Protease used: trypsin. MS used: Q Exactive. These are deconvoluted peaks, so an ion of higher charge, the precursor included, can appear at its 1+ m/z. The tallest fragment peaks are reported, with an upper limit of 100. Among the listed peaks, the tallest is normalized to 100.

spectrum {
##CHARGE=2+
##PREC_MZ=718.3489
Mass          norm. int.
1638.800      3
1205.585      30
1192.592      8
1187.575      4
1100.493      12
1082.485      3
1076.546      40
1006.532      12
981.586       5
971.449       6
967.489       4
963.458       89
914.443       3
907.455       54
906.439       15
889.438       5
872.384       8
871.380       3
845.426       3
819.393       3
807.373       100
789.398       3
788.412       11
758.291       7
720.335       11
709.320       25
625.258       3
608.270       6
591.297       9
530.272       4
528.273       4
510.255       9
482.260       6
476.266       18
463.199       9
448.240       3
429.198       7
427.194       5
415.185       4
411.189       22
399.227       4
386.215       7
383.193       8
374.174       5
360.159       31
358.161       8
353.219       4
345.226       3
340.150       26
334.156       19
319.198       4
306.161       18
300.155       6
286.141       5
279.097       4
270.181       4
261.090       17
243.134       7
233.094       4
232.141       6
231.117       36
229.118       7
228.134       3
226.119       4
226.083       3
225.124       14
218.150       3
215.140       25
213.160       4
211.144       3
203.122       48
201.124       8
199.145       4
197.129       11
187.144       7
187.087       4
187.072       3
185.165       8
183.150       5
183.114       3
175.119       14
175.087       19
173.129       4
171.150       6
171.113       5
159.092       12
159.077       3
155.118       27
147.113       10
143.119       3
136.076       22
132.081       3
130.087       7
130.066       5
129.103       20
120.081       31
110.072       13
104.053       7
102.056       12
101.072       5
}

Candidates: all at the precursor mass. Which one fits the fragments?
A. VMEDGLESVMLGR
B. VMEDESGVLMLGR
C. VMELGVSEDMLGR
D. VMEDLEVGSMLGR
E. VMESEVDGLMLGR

C, namely VMELGVSEDMLGR.

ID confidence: 0.99
Peaks accounted for: 175.119: y1 +R | 232.141: y2 +G | 345.226: y3 +L | 476.266: y4 +M | 591.297: y5 +D | 720.335: y6 +E | 807.373: y7 +S | 906.439: y8 +V | 963.458: y9 +G | 1076.546: y10 +L | 1205.585: y11 +E | 231.117: b2 +VM | 360.159: b3 +E | 530.272: b5 +LG | 1187.575: y11-H2O | 203.122: a2 | 270.181: internal-LGV | 300.155: internal-ELG | 374.174: internal-MEL | 399.227: internal-ELGV | 102.056: immonium E | 104.053: immonium M